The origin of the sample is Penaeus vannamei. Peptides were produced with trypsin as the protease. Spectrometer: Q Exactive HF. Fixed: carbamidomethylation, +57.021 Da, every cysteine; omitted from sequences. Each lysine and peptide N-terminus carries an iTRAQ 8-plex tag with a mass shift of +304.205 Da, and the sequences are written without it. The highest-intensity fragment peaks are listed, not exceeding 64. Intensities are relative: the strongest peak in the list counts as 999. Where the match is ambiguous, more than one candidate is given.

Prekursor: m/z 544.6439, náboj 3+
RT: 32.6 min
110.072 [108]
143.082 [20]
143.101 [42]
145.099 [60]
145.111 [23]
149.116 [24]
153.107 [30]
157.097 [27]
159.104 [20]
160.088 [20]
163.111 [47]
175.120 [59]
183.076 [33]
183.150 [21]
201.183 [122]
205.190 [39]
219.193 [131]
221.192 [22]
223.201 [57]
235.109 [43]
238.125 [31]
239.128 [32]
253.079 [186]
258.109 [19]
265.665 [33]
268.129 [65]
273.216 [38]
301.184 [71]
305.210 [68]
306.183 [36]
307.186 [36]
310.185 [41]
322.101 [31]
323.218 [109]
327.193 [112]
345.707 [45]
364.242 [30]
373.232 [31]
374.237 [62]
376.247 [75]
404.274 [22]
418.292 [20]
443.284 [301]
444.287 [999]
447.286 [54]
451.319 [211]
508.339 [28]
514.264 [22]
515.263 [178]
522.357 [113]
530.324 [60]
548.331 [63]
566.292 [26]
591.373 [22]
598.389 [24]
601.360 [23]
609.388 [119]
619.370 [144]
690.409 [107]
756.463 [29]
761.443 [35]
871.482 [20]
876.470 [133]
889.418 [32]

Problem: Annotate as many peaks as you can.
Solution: 451.319 -> y1, 522.357 -> y2, 609.388 -> y3, 756.463 -> y4, 871.482 -> y5, 376.247 -> b1, 447.286 -> b2, 548.331 -> b3, 619.370 -> b4, 690.409 -> b5, 761.443 -> b6, 876.470 -> b7, 591.373 -> y3-18, 530.324 -> b3-18, 601.360 -> b4-18, 258.109 -> internal AAD, 305.210 -> tag ion

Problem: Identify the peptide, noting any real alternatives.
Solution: AATAAADFSAK, confident, 99%

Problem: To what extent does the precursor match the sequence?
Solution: Error -2.5 ppm vs. calculated m/z 544.6453.

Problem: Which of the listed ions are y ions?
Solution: y1, y2, y3, y4 and y5.